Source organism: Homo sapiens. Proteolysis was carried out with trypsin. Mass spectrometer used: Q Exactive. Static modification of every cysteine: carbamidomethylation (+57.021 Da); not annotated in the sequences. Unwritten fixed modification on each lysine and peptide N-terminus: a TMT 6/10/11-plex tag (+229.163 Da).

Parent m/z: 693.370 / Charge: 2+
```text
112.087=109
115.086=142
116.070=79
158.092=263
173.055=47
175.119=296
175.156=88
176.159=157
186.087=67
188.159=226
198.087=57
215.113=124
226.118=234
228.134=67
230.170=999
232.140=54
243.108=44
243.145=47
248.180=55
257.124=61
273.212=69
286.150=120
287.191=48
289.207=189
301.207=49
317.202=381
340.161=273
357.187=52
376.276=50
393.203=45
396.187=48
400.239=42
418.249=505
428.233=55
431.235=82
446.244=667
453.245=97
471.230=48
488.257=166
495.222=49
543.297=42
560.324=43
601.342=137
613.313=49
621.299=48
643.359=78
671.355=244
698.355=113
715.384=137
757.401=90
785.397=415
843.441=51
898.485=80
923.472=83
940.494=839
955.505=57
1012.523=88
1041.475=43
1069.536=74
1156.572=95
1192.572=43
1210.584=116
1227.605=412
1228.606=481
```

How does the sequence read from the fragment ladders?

Precursor m/z 693.370, charge 2+, neutral mass 1384.725 Da.

Take water plus a proton (19.018) as the start and read the y series from the C-terminus:
y1 175.119: +156.101 = R
y2 232.140: +57.021 = G
y 431.235: +199.095 = a gap that could be A + Q
y 488.257: +57.022 = G
y 601.342: +113.085 = L/I
y 715.384: +114.042 = N
y 843.441: +128.057 = Q
y 940.494: +97.053 = P
y 1069.536: +129.042 = E
The gap from the last y ion to the whole peptide (MH+) is 316.20, which corresponds to S with the terminal +229.16

Start at 1.007 (a proton) and follow the b series from the N-terminus:
b1 317.202: +316.195 = S with the terminal +229.16
b2 446.244: +129.042 = E
b3 543.297: +97.053 = P
b4 671.355: +128.058 = Q
b5 785.397: +114.042 = N
b6 898.485: +113.088 = L/I
b7 955.505: +57.020 = G
b8 1012.523: +57.018 = G

b 1012.523 plus y 232.140 differs from the neutral mass plus two protons by 142.08 = possibly A + A

That gives SEPQNLGG<gap 142.08>GR; these steps do not settle the rest. L is written for L/I.

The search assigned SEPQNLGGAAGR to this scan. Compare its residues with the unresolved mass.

AA weighs 142.074, for the gap of 142.08.
Total: 1384.726 Da calculated, 1384.725 Da from the precursor.

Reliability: 99%
Fragment matches: 230.170: cleaved tag | 940.494: y10 | 446.244: b2 | 418.249: a2 | 785.397: b5 | 317.202: b1 | 175.119: y1 | 340.161: int(PQN) | 158.092: y1-NH3 | 671.355: b4 | 226.118: int(PQ) | 289.207: a1 | 488.257: y6 | 601.342: y7 | 715.384: y8 | 215.113: y2-NH3 | 286.150: y3-NH3 | 698.355: y8-NH3 | 112.087: Imm-R-NH3 | 453.245: int(PQNL) | 757.401: a5 | 1012.523: b8 | 923.472: y10-NH3 | 431.235: y5 | 898.485: b6 | 643.359: a4 | 1069.536: y11 | 186.087: int(GGA) | 228.134: int(NL) | 257.124: int(GGAA) | 955.505: b7 | 428.233: b2-H2O | 232.140: y2 | 357.187: y4-NH3 | 843.441: y9 | 471.230: y6-NH3 | 243.108: int(QN) | 543.297: b3